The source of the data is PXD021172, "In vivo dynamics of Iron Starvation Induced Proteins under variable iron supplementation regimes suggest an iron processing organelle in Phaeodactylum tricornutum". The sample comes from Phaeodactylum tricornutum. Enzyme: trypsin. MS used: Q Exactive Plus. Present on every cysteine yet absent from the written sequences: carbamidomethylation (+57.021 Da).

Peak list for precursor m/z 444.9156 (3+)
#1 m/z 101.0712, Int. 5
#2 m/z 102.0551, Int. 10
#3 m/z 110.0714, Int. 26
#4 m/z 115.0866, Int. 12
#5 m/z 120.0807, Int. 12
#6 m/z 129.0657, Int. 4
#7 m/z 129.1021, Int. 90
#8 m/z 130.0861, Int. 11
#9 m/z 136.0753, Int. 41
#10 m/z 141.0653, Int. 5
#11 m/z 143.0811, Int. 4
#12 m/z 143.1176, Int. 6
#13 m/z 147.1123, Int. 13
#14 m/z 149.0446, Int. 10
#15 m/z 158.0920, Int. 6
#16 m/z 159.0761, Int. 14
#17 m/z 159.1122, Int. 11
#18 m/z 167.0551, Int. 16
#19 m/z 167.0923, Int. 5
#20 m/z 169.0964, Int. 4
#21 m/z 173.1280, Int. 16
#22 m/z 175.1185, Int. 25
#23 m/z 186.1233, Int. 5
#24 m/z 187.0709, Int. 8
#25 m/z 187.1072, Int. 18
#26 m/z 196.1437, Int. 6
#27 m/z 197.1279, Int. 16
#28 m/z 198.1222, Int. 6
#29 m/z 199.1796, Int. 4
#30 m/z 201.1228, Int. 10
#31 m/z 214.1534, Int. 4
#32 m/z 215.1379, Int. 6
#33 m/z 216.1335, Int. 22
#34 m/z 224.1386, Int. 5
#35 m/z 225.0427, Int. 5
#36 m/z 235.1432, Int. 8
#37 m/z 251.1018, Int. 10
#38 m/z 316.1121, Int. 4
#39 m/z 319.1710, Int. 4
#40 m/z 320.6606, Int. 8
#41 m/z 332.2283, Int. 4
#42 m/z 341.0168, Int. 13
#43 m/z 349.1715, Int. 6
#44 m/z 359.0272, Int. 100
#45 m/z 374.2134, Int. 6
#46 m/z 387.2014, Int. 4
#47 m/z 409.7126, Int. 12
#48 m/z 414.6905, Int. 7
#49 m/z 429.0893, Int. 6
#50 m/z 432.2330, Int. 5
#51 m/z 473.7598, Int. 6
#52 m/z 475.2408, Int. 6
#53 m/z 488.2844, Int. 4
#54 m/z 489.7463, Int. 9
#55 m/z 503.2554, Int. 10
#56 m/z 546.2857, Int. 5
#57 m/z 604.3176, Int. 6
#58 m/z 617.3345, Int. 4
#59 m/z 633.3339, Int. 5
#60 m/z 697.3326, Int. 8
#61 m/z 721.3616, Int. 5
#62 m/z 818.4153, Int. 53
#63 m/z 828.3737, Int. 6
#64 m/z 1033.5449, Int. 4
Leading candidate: VSLSKPCTTAIR
Estimated probability: 99%
Mods: only the fixed ones; Elemental formula: C56H101N17O18S; Calculated monoisotopic mass: 1331.7231 Da; Matched intensity: 19%; Bonds covered: 7 of 11; Precursor neutral mass: 1331.725 Da
Annotated peaks: 158.0920 [y1-NH3] | 159.1122 [a2] | 169.0964 [b2-H2O] | 175.1185 [y1] | 187.1072 [b2] | 409.7126 [y7^2+] | 473.7598 [y8^2+] | 617.3345 [y11^2+] | 721.3616 [y6] | 818.4153 [y7] | 1033.5449 [y9]